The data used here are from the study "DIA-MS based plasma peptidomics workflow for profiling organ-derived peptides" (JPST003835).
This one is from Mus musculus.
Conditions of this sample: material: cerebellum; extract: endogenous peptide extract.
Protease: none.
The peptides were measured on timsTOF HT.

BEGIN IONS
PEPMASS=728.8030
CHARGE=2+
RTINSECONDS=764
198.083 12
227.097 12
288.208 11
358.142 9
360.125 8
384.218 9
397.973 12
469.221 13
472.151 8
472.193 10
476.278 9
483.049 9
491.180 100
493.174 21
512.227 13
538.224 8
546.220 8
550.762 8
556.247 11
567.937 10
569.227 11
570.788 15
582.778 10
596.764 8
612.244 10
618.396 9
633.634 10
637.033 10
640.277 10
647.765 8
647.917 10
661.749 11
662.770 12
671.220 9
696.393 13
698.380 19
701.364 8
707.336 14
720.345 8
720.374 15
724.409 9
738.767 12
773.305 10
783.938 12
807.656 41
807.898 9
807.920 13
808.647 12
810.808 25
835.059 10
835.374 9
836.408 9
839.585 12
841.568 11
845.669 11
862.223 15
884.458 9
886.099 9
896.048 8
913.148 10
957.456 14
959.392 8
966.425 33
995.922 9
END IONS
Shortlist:
1) QNPESQGGPAPEMD (prob. 0.60)
Explained peaks:
491.180: y4+
538.224: b5-H2O+
556.247: b5+
773.305: y8+
966.425: b10+